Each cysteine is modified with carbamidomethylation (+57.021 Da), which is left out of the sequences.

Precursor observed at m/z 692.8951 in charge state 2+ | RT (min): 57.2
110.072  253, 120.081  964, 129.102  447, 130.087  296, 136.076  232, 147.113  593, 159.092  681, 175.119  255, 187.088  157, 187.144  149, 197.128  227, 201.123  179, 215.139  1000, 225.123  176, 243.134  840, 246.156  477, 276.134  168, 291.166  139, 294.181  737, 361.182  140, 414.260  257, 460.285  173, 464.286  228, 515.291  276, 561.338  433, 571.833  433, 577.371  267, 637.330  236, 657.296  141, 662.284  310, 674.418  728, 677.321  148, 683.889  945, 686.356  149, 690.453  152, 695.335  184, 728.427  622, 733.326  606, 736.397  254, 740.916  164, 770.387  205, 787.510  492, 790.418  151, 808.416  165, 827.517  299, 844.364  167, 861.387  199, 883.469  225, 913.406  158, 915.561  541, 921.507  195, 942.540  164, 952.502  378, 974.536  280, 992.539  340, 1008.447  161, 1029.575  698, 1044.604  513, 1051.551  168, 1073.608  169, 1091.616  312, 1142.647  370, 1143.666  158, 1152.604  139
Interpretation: ELISDHLLAVFK 0.99
Modified residues: none; Calculated monoisotopic mass: 1383.7762 Da; Precursor mass error: -0.4 ppm; Backbone bonds with an ion: 10 of 11; Organism: Homo sapiens; Precursor neutral mass: 1383.776 Da
Ion assignments: a_2 = 215.139 | imm F = 120.081 | precursor-H2O++ = 683.889 | b_2 = 243.134 | y_2 = 294.181 | y_9 = 1029.575 | y_1 = 147.113 | y_1-H2O = 129.102 | y_10++ = 571.833 | y_10 = 1142.647 | b_9 = 992.539 | b_10 = 1091.616 | y_7 = 827.517 | y_1-NH3 = 130.087 | b_9-H2O = 974.536 | y_9++ = 515.291 | y_5 = 577.371 | y_7++ = 414.260 | imm H = 110.072 | y_4 = 464.286 | b_8 = 921.507 | b_6 = 695.335 | int. IS = 201.123 | b_2-H2O = 225.123 | b_10-H2O = 1073.608 | b_7 = 808.416 | y_8 = 942.540 | y_6 = 690.453 | b_6-H2O = 677.321

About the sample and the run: The specimen is from Homo sapiens. Fragmentation was carried out by HCD.